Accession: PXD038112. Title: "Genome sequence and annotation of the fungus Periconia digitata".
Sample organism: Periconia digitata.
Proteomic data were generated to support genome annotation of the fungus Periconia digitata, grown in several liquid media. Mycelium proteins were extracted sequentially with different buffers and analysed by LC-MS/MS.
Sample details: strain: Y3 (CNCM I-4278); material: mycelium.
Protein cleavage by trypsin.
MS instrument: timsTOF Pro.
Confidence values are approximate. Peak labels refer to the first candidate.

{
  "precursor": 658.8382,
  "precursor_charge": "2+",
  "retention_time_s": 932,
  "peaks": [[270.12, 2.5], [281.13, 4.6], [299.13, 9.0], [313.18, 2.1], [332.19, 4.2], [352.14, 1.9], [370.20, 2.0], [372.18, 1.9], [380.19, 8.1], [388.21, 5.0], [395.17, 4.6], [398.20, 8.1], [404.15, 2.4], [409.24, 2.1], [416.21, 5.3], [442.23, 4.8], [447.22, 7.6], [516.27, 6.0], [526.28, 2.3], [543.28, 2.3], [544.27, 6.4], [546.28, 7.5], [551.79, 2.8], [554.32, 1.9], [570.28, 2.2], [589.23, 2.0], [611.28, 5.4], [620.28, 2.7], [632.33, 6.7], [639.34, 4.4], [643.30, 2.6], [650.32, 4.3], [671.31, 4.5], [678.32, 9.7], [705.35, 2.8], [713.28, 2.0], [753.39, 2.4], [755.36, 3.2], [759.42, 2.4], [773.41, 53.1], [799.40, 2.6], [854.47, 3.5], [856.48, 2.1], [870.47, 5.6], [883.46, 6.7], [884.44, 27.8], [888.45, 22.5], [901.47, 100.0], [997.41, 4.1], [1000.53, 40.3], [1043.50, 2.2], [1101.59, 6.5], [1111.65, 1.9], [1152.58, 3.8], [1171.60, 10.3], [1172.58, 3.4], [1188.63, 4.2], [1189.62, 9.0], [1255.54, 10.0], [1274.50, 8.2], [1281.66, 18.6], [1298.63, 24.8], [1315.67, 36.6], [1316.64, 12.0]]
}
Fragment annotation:
- 332.19: y3
- 447.22: y4
- 546.28: y5
- 773.41: y7
- 901.47: y8
- 1000.53: y9
- 1101.59: y10
- 1188.63: y11
- 416.21: b5
- 544.27: b6
- 870.47: b9
- 643.30: y6-NH3
- 883.46: y8-H2O
- 884.44: y8-NH3
- 442.23: y8-H2O(2+)
- 1171.60: y11-NH3
- 299.13: b4-H2O
- 398.20: b5-H2O
- 639.34: b7-H2O
- 753.39: b8-H2O
- 388.21: a5
- 650.32: parent-NH3(2+)
Likeliest peptide: GASTVQINVDGQK
Est. probability: 0.99
Molecular formula: C54H93N17O21 | Cleavages seen: 8 of 12 | From protein: Signal peptidase complex subunit 1 (PDIGIT_LOCUS6340, A0A9W4UEL5) | Protein positions: 88-100 | Protein's organism: Periconia digitata | Neutral mass: 1315.662 Da | Stretches of unproven order: G1-A2, I7-N8, G11-K13